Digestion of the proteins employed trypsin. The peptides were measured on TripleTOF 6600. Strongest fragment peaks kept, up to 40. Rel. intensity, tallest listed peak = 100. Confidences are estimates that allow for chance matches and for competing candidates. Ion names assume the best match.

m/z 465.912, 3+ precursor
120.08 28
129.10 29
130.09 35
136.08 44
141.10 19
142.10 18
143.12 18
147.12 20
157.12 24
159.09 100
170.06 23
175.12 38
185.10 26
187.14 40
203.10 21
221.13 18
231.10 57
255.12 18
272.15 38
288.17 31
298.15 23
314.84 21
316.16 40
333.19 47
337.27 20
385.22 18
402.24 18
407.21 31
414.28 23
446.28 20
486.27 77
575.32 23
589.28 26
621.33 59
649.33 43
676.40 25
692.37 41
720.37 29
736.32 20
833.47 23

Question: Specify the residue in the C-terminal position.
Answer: Lysine, i.e. K.

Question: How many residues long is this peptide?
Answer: Residues: 11.

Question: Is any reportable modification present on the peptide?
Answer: Modifications to report: none.

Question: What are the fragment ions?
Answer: 333.19 is y2 +WK, 446.28 is y3 +I, 575.32 is y4 +E, 486.27 is b4, 649.33 is b5 +Y, 720.37 is b6 +A, 130.09 is y1-NH3, 316.16 is y2-NH3, 187.14 is a2, 385.22 is internal IRD, 136.08 is Imm-Y, 159.09 is Imm-W

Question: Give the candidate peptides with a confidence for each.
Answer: TIRDYATEIWK, probability 99%

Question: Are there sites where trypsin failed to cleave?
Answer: Yes, 1: after R3.

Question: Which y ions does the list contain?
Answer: y2, y3 and y4.

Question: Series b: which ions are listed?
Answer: b4, b5 and b6.

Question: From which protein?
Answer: Alpha-1,4 glucan phosphorylase (Cgl1308, Q8NQW4), residues 790 to 800.